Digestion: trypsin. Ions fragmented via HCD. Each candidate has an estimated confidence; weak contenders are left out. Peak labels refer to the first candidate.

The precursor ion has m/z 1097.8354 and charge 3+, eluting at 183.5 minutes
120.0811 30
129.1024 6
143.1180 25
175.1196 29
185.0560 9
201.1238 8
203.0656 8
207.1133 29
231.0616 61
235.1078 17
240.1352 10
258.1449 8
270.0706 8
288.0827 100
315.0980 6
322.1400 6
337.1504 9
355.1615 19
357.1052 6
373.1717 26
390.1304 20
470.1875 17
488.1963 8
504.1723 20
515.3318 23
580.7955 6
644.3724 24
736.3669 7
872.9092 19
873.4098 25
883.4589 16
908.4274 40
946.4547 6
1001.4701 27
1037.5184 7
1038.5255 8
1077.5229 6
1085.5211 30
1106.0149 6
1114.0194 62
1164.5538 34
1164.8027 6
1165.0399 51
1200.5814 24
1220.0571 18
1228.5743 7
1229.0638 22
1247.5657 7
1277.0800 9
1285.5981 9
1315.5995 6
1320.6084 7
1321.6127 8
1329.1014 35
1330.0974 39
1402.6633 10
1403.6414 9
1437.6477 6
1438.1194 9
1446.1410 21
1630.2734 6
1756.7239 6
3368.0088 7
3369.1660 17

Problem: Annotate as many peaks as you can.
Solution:
imm. F	120.0811
y1	175.1196
internal IS	201.1238
a2	203.0656
internal SF-28	207.1133
b2	231.0616
internal SF	235.1078
internal GIS-18	240.1352
internal GIS	258.1449
b3-18	270.0706
b3	288.0827
internal SFS	322.1400
internal DGIS	373.1717
b5-18	470.1875
b5	488.1963
y4	515.3318
y5	644.3724
y11^2	736.3669
y14^2	872.9092
y14^2 isotope	873.4098
y15^2	908.4274
y16^2	1001.4701
y8	1037.5184
y8 isotope	1038.5255
y18^2	1085.5211
y19^2	1114.0194
y20^2	1164.5538
y9	1200.5814
y21-17^2	1220.0571
y21^2	1228.5743
y22-17^2	1277.0800
y22^2	1285.5981
y10	1315.5995
y23-17^2	1320.6084
y23^2	1329.1014
y24^2	1402.6633
y25-17^2	1437.6477
y25^2	1446.1410

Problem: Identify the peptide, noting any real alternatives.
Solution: DDGISFSNQTGPAWAGSERDYTYEELLNR
Probability correct: 99%

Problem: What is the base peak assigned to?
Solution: Identity of m/z 288.0827: b3 - the first 3 residues (DDG), charge 1+.

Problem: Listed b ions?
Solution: b2, b3 and b5.

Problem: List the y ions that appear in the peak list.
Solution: y1, y4, y5, y8, y9, y10, y11, y14, y15, y16, y18, y19, y20, y21, y22, y23, y24 and y25.

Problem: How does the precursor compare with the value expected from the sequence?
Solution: The calculated value is m/z 1097.8324, and the resulting error is +2.8 ppm.